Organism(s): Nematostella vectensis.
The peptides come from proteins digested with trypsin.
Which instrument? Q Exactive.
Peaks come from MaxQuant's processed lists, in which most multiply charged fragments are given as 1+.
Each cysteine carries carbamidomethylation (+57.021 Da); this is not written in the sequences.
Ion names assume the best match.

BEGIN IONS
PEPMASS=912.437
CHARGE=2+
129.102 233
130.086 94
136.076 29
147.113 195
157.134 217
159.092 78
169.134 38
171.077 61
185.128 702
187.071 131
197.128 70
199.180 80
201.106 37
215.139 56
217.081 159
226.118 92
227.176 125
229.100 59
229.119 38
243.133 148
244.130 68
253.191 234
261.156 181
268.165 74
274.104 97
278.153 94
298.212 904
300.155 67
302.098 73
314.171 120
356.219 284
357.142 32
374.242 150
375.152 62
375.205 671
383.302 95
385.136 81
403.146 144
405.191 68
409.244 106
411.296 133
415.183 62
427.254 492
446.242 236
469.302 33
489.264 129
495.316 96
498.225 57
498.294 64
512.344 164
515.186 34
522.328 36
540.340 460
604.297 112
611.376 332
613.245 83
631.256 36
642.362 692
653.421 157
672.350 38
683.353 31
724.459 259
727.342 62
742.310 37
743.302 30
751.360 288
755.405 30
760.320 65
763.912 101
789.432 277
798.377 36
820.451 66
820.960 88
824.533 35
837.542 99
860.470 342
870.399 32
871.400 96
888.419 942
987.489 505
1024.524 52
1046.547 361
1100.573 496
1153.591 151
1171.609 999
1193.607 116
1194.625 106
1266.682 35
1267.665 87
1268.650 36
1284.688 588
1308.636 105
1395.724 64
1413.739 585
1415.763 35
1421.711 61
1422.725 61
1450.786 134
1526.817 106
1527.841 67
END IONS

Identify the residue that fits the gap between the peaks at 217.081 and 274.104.
Peak-to-peak difference 57.023; matches glycine (G), residue mass 57.021.

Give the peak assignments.
y1 +K 147.113 | y2 +M 278.153 | y3 +P 375.205 | y4 +A 446.242 | y6 +PV 642.362 | y7 +F 789.432 | y8 +A 860.470 | y9 +W 1046.547 | y10 +F 1193.607 | y11 +D 1308.636 | y12 +L 1421.711 | b2 +TD 217.081 | b3 +G 274.104 | b4 +E 403.146 | b6 +LD 631.256 | y1-H2O 129.102 | y1-NH3 130.086 | b4-H2O 385.136 | b5-H2O 498.225 | b6-H2O 613.245 | b7-H2O 760.320 | a4 375.152 | int(PVA) 268.165 | int(GEL) 300.155 | int(DGE) 302.098 | int(FWA) 405.191 | int(DGEL) 415.183 | immonium W 159.092 | y12 iso1 1422.725

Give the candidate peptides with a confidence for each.
1) TDGELDFWAFPVAPMK (confidence 0.99)

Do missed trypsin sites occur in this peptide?
The peptide contains none.